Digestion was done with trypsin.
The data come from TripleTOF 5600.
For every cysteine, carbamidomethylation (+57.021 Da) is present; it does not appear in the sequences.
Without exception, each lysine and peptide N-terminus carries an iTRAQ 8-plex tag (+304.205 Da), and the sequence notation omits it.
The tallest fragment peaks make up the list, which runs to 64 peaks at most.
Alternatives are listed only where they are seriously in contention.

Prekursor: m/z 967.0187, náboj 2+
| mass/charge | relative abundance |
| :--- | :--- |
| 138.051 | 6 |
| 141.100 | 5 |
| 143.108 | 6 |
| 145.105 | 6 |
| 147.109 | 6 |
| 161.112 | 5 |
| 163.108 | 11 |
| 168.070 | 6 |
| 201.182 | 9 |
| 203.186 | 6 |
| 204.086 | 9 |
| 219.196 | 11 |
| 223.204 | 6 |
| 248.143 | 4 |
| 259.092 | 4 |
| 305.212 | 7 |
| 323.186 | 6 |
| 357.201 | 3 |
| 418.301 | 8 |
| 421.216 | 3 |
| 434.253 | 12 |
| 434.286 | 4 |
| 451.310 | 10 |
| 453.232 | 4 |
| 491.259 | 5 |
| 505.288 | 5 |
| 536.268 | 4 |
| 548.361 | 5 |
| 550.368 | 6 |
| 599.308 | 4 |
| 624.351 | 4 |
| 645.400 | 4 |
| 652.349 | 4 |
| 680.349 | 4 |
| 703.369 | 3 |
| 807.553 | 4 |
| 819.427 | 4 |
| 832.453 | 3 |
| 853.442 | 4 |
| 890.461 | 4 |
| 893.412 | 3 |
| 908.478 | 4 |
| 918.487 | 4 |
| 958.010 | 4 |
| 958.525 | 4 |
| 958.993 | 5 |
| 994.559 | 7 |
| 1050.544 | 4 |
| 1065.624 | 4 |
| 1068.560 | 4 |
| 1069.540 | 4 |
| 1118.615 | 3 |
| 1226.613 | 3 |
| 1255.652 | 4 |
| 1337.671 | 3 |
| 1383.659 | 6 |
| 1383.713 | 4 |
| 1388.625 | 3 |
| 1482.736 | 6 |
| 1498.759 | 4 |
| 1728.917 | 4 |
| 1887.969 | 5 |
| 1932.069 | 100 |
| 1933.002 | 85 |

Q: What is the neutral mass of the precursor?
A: 1932.023 Da, the result of (m/z minus 1.00728) times 2.

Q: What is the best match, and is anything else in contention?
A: EAFSESLWEVK - very high

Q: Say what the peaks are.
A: whole tag (305.21) | b1 (434.25) | y1-NH3 (434.29) | y1 (451.31) | b2 (505.29) | y2 (550.37) | a3 (624.35) | b3 (652.35) | p-H2O 2+ (958.01) | p-NH3 2+ (958.53) | b7-H2O (1050.54) | y6 (1065.62) | b7 (1068.56) | b9 (1383.66) | b10 (1482.74)